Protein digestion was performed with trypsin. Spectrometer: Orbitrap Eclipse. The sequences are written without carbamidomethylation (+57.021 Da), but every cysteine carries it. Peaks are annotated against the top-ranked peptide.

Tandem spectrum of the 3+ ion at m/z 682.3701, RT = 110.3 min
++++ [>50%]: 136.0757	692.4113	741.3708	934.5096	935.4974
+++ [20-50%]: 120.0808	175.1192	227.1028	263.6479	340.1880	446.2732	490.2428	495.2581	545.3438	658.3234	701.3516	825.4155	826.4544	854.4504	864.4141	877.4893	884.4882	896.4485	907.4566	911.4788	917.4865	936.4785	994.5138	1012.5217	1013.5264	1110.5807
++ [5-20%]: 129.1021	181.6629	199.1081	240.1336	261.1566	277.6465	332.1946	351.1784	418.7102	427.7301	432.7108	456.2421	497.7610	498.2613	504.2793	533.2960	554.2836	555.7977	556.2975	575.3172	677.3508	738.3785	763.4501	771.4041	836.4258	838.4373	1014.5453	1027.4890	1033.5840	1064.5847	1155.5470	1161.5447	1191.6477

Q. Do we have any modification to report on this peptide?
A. None.

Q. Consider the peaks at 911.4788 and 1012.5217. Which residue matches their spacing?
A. gap=101.0429; residue=threonine (T); residue mass=101.0477

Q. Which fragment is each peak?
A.
m/z 175.1192: y1 +R
m/z 446.2732: y4 +SAL
m/z 545.3438: y5 +V
m/z 692.4113: y6 +F
m/z 763.4501: y7 +A
m/z 877.4893: y8 +N
m/z 934.5096: y9 +G
m/z 1033.5840: y10 +V
m/z 1191.6477: y12 +GT
m/z 490.2428: b4
m/z 741.3708: b7 +PPG
m/z 854.4504: b8 +I
m/z 427.7301: b8(2+)
m/z 911.4788: b9 +G
m/z 456.2421: b9(2+)
m/z 1012.5217: b10 +T
m/z 556.2975: b11(2+) +V
m/z 677.3508: b14(2+) +GNA
m/z 917.4865: y9-NH3
m/z 994.5138: b10-H2O
m/z 497.7610: b10-H2O(2+)
m/z 826.4544: a8
m/z 199.1081: internal EP-CO
m/z 227.1028: internal EP
m/z 120.0808: imm. F
m/z 498.2613: b10-H2O(2+) iso1

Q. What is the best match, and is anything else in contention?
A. GRFEPPGIGTVGNAFVSALR
Probability correct: 99%
Likely co-fragmented peptide: RHPYFYAPELLYYANK, 3+, precursor 682.35. Ions: y2 261.1566, y3 332.1946, y4 495.2581, b4 554.2836, y5 658.3234, b5 701.3516, y6 771.4041, b6 864.4141, y7 884.4882, y8 1013.5264, y9 1110.5807, b9 1161.5447